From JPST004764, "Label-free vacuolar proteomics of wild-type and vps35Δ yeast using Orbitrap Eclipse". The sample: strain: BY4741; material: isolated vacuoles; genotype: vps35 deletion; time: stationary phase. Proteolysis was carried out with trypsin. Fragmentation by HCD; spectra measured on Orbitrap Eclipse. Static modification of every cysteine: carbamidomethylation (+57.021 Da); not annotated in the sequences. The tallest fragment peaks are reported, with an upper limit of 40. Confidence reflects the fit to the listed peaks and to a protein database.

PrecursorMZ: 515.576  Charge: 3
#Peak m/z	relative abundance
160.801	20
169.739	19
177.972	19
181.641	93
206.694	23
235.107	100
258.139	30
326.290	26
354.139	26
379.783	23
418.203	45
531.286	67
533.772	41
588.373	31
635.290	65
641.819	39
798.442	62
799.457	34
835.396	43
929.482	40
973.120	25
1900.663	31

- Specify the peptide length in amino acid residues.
  The peptide is 13 residues long.

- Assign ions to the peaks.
  235.107 -> a2+ | 354.139 -> int SEH | 418.203 -> y3+ | 531.286 -> y4+ | 533.772 -> y9++ | 798.442 -> y7+ | 929.482 -> y8+

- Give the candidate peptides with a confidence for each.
  DFSEHMGPILQDR [almost certain]

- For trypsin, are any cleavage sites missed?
  No, none.

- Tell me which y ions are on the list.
  y3, y4, y7, y8 and y9.